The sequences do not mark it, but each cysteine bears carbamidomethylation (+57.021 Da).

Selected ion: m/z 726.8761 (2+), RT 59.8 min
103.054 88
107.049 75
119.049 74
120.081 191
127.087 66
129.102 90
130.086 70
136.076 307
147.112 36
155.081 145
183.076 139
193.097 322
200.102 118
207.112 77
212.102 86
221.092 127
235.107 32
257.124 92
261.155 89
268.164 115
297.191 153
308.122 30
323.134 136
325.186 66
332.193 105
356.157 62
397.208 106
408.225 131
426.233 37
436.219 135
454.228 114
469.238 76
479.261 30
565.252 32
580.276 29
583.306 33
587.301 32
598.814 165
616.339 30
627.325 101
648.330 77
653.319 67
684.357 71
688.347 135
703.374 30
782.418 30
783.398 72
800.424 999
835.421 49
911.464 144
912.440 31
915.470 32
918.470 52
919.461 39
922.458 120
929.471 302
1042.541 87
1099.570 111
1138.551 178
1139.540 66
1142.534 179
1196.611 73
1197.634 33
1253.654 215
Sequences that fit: {"AQGPGLEPSGNIANK": "99%"}
PTMs: none
Calculated monoisotopic mass: 1451.7369 Da
Precursor mass error: +0.5 ppm
Intensity explained: 55%
Bonds covered: 11 of 14
Protein's organism: Homo sapiens
Precursor neutral mass: 1451.738 Da
Residues whose order the peaks leave open: A1-Q2, G10-I12
Peak annotations: 147.112 (y1); 261.155 (y2); 332.193 (y3); 616.339 (y6); 703.374 (y7); 800.424 (y8); 929.471 (y9); 1042.541 (y10); 1099.570 (y11); 1196.611 (y12); 598.814 (y12++); 1253.654 (y13); 627.325 (y13++); 200.102 (b2); 257.124 (b3); 653.319 (b7); 129.102 (y1-H2O); 130.086 (y1-NH3); 782.418 (y8-H2O); 783.398 (y8-NH3); 911.464 (y9-H2O); 912.440 (y9-NH3); 183.076 (b2-NH3); 127.087 (internal GP-CO); 155.081 (internal GP); 212.102 (internal GPG); 268.164 (internal PGL); 325.186 (internal GPGL); 356.157 (internal PSGN); 397.208 (internal PGLE); 469.238 (internal PSGNI)

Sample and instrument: The sample is from Homo sapiens. Sample details: material: cultured cells; method: SILAC triplex (light, medium, heavy), Q Exactive HCD DDA; mixed cell types: embryonic stem cells, embryonic stem cell-derived MSC, bone marrow-derived MSC; extract: chromatin-bound protein fraction; fraction: 6. Dissociation method: HCD.